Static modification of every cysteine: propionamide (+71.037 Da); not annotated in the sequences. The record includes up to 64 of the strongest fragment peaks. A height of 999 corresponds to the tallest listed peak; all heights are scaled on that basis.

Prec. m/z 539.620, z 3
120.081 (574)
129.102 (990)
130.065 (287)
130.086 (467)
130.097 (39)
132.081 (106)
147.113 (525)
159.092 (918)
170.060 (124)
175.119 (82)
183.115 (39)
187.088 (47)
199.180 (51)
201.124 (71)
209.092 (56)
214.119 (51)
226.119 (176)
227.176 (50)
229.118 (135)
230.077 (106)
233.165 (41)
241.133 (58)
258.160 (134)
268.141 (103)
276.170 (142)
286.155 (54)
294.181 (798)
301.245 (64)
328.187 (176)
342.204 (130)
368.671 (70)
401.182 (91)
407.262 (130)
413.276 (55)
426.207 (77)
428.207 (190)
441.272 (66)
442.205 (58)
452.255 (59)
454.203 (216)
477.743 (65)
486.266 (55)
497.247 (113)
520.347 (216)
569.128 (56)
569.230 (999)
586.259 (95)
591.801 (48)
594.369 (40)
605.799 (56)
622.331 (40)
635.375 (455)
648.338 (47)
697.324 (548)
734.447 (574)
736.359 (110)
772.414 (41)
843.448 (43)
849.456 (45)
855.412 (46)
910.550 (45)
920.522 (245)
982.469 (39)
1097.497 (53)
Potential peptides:
- (pyro)-QRGEDKWVDLIFK (confidence 0.99)
Mods: cyclisation to pyroglutamate on the N-terminus
Molecular formula: C75H113N19O21
Calculated monoisotopic mass: 1615.8358 Da
Matched intensity: 79%
Bonds covered: 10 of 12
From protein: Elongation factor Tu, chloroplastic (tufA, A0A891ZN32)
Protein positions: 188-200
Neutral mass: 1615.838 Da
Order not shown by the fragments: Q1-R2, G3-E4
Peak annotations: 120.081 -> imm(F), 129.102 -> y1-H2O, 130.086 -> y1-NH3, 147.113 -> y1, 159.092 -> imm(W), 199.180 -> LI-CO internal, 201.124 -> DL-CO internal, 227.176 -> LI internal, 229.118 -> DL internal, 258.160 -> WV-CO internal, 268.141 -> b2, 276.170 -> y2-H2O, 286.155 -> WV internal, 294.181 -> y2, 328.187 -> VDL internal, 342.204 -> DLI internal, 401.182 -> WVD internal, 407.262 -> y3, 426.207 -> a4, 441.272 -> VDLI internal, 442.205 -> b7++, 452.255 -> y7-NH3++, 454.203 -> b4, 520.347 -> y4, 569.230 -> b5, 605.799 -> b10++, 635.375 -> y5, 697.324 -> b6, 734.447 -> y6, 920.522 -> y7, 982.469 -> b8, 1097.497 -> b9

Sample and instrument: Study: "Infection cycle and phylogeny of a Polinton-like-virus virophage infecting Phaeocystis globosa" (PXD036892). Recorded for this sample: method: Q Exactive HF. The digesting enzyme was trypsin. The method of fragmentation was HCD.